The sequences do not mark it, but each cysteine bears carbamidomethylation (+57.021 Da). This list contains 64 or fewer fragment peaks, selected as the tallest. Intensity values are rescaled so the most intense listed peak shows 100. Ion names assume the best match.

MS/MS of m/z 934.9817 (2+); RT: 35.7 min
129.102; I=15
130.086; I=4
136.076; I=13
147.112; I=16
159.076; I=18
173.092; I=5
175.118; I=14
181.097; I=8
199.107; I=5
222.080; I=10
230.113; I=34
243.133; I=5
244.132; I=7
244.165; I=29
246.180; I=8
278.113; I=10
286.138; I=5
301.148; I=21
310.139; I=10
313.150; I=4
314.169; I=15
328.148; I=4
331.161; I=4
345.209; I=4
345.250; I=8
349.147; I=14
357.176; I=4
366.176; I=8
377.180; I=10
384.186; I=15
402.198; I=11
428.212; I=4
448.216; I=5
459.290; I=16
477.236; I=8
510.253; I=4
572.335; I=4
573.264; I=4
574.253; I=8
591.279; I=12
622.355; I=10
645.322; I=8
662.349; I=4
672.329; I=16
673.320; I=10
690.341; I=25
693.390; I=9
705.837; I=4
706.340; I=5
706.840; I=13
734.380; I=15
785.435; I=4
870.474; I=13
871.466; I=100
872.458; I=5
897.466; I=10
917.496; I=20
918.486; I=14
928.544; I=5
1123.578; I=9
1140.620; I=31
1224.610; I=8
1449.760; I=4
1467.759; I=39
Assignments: 147.112 is y1, 244.165 is y2, 345.209 is y3, 572.335 is y5, 928.544 is y8, 1140.620 is y10, 1467.759 is y13, 734.380 is y13++, 159.076 is b2, 230.113 is b3, 301.148 is b4, 402.198 is b5, 129.102 is y1-H2O, 130.086 is y1-NH3, 1123.578 is y10-NH3, 1449.760 is y13-H2O, 384.186 is b5-H2O, 310.139 is int(PTE-H2O), 328.148 is int(PTE)
Sequence: SAAATPTEPDLKDQVTPK
Match probability: 99%
PTMs: none
Molecular formula: C80H133N21O30
Calculated monoisotopic mass: 1867.9527 Da
Mass error: -2.1 ppm
Cleavages seen: 10 of 17
From protein: 28S rRNA (cytosine-C(5))-methyltransferase (Nop2, Q922K7)
Precursor neutral mass: 1867.949 Da
Specificity: one end was not made by the enzyme
Stretches of unproven order: S1-A2, P6-E8, P9-D10, L11-D13, Q14-V15

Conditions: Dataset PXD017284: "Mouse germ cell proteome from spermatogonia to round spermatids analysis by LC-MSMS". The sample under study is from Mus musculus. Conditions of this sample: material: male germ cells; fraction: fraction 1. Proteins were digested with trypsin. Instrument used: Q Exactive HF. Fragmentation used: HCD.